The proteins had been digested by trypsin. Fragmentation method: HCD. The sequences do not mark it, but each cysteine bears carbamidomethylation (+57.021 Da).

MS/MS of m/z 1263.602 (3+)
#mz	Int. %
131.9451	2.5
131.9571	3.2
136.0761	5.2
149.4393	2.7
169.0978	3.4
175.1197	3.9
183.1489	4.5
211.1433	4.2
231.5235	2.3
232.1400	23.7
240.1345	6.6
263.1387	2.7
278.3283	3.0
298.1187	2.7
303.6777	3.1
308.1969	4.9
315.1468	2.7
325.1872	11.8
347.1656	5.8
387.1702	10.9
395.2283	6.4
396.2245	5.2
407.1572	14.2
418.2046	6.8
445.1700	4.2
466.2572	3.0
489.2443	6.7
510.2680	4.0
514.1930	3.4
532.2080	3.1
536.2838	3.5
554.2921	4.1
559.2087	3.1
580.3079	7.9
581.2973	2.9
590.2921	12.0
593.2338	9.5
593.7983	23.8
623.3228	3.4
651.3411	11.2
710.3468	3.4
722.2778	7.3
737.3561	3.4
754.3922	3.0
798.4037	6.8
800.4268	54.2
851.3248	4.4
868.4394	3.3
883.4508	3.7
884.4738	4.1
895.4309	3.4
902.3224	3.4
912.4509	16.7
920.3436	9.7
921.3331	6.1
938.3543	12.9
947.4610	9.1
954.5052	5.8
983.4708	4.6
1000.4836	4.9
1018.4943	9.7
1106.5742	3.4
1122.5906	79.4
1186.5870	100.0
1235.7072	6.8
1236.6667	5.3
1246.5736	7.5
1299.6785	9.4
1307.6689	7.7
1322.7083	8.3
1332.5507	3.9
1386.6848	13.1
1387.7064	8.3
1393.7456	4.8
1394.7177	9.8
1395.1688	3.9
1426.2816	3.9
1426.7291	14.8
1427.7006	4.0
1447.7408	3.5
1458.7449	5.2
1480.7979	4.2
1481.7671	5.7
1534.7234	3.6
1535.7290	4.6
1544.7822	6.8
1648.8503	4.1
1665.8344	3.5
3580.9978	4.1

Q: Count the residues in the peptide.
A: It has 36 residues.

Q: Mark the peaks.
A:
- immonium Y, 136.08
- int. PA, 169.10
- y1, 175.12
- int. PL-CO, 183.15
- int. PL, 211.14
- y2, 232.14
- int. PAA, 240.13
- int. PPL, 308.20
- int. QW, 315.15
- int. NPL, 325.19
- y3, 347.17
- int. PAAM(+15.99), 387.17
- int. SPPL, 395.23
- int. PLNA, 396.22
- b3, 407.16
- y4, 418.20
- int. WEE, 445.17
- y5, 489.24
- int. WEES, 532.21
- int. PLSANA, 554.29
- int. PPLSAN, 580.31
- y6, 590.29
- b4, 593.23
- y12^2, 593.80
- b5, 722.28
- y8, 800.43
- b6, 851.32
- b7-H2O, 920.34
- b7-NH3, 921.33
- b7, 938.35
- y9, 947.46
- y10-CH4SO, 954.51
- y10-H2O, 1000.48
- y10, 1018.49
- y12-CH4SO, 1122.59
- y12, 1186.59
- y13, 1299.68
- y14-CH4SO, 1322.71
- b11, 1332.55
- y14, 1386.68
- y15-CH4SO, 1393.75
- y16, 1544.78

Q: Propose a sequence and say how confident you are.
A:
1. YDQWEESPPLSANAFNPLNASASLPAAM(+15.99)PITAADGR	99%